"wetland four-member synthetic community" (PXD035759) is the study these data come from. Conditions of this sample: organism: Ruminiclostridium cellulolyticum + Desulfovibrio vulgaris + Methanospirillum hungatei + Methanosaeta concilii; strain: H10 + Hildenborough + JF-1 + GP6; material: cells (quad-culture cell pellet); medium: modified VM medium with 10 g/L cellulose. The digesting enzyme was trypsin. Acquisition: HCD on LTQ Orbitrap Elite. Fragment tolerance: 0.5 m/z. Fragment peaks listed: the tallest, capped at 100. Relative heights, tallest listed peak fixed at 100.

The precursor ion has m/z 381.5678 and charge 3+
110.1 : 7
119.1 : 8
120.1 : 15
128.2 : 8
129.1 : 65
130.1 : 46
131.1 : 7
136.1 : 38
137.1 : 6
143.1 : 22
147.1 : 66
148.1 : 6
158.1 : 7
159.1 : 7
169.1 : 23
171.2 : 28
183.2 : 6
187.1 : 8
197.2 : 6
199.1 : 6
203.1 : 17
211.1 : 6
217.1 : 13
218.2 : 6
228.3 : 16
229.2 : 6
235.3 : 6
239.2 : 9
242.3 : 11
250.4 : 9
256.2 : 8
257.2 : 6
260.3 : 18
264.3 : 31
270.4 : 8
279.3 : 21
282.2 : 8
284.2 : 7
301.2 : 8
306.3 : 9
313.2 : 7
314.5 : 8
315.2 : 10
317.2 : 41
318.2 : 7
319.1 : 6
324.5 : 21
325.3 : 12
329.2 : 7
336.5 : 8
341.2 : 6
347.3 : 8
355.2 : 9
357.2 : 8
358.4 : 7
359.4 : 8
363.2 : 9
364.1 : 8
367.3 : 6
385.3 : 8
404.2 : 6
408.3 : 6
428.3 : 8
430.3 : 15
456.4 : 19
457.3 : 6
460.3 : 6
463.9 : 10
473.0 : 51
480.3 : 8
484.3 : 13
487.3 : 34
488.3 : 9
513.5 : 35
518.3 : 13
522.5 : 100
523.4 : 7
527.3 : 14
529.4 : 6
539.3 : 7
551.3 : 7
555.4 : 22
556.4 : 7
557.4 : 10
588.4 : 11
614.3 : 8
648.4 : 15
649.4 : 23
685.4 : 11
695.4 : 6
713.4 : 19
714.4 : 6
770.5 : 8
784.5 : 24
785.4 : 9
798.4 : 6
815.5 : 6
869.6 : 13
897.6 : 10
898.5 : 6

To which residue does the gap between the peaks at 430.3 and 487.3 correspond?
The separation is 57.0, consistent with glycine (G) at residue mass 57.0.

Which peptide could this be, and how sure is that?
VVREATGLGLK (confidence 0.99)

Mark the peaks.
y1 +K at 147.1, y2 +L at 260.3, y3 +G at 317.2, y4 +L at 430.3, y5 +G at 487.3, y6 +T at 588.4, y9^2+ +REA at 473.0, y10^2+ +V at 522.5, b2 +VV at 199.1, b3 +R at 355.2, b4 +E at 484.3, b5 +A at 555.4, b7 +TG at 713.4, b7^2+ at 357.2, y1-18 at 129.1, b7-18 at 695.4, a2 at 171.2, y5 isotope at 488.3, b5 isotope at 556.4, b7 isotope at 714.4

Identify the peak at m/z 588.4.
The ion y6 accounts for m/z 588.4: the last 6 residues (TGLGLK), charge 1+.

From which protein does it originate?
Large ribosomal subunit protein bL12 (rplL, B8I5N1, Ruminiclostridium cellulolyticum), residues 78 to 88.